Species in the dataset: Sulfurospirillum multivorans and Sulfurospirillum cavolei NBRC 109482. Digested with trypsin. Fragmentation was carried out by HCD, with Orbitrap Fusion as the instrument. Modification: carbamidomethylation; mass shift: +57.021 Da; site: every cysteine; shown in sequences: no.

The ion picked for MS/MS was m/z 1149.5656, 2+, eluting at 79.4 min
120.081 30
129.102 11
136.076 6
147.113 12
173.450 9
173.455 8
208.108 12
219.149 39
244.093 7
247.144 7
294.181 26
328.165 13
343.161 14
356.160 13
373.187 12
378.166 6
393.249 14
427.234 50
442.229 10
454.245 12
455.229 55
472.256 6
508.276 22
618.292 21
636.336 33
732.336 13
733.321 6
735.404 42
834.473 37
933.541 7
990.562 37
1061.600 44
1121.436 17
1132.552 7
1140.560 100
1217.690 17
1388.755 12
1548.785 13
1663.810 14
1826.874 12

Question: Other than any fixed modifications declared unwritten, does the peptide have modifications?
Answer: No, none to report.

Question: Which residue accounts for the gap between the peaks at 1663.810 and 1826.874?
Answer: The gap equals 163.064 and corresponds to tyrosine (Y), which has a residue mass of 163.063.

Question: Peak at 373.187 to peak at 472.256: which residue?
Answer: Peak-to-peak difference 99.069; matches valine (V), residue mass 99.068.

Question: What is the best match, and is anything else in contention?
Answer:
1. QPFVYDCGNGVAGVVVQDVFK, probability 99%

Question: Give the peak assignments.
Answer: 1140.560 = precursor-H2O^2; 455.229 = b4-NH3; 1061.600 = y10; 735.404 = y6; 219.149 = FV-CO internal; 990.562 = y9; 834.473 = y7; 636.336 = y5; 120.081 = Imm-F; 294.181 = y2; 508.276 = y4; 618.292 = b5-NH3; 1217.690 = y12; 1121.436 = b10-NH3; 393.249 = y3; 1663.810 = y16; 343.161 = VQD internal; 356.160 = b3-NH3; 1548.785 = y15; 732.336 = b6-H2O; 454.245 = b4-H2O; 373.187 = b3; 208.108 = b2-H2O; 1388.755 = y14; 1826.874 = y17; 147.113 = y1; 129.102 = y1-H2O; 442.229 = VVQD internal; 247.144 = FV internal; 933.541 = y8; 244.093 = QD internal; 472.256 = b4; 378.166 = VYD internal; 733.321 = b6-NH3; 136.076 = Imm-Y

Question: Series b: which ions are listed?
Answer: b3 and b4.

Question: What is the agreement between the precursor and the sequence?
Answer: Referenced to the computed m/z of 1149.5648, the error is +0.7 ppm.